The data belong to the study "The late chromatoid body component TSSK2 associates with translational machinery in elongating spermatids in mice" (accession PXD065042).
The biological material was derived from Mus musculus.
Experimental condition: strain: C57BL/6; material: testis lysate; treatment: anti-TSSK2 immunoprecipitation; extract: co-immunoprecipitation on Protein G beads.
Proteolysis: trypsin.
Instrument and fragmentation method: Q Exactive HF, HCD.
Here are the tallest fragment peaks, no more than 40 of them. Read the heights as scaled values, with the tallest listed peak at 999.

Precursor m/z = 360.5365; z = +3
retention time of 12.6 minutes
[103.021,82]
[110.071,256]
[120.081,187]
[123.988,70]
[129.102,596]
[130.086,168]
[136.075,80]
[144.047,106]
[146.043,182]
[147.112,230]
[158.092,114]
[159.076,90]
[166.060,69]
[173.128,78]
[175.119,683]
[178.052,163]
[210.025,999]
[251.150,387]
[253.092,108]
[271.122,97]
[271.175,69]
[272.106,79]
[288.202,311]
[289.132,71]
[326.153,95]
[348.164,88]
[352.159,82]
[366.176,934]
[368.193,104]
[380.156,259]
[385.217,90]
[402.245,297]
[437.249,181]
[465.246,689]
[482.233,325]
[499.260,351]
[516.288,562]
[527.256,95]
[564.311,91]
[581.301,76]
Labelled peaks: {"y1 +R": 175.12, "y2 +L": 288.20, "y3 +N": 402.25, "y4 +N": 516.29, "b2 +LH": 251.15, "b3 +D": 366.18, "b4 +V": 465.25, "b5 +V": 564.31, "y1-NH3": 158.09, "y2-NH3": 271.18, "y3-NH3": 385.22, "y4-NH3": 499.26, "b3-H2O": 348.16, "a4": 437.25, "int. HD": 253.09, "int. HDV": 352.16, "immonium H": 110.07}
Rank 1: LHDVVNNLR 99%
Modified residues: none
Error: -0.6 ppm
Intensity explained: 55%
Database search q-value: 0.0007
From protein: Dynein regulatory complex protein 1 (Drc1, Q3USS3)
Protein's organism: Mus musculus
Measured neutral mass: 1078.588 Da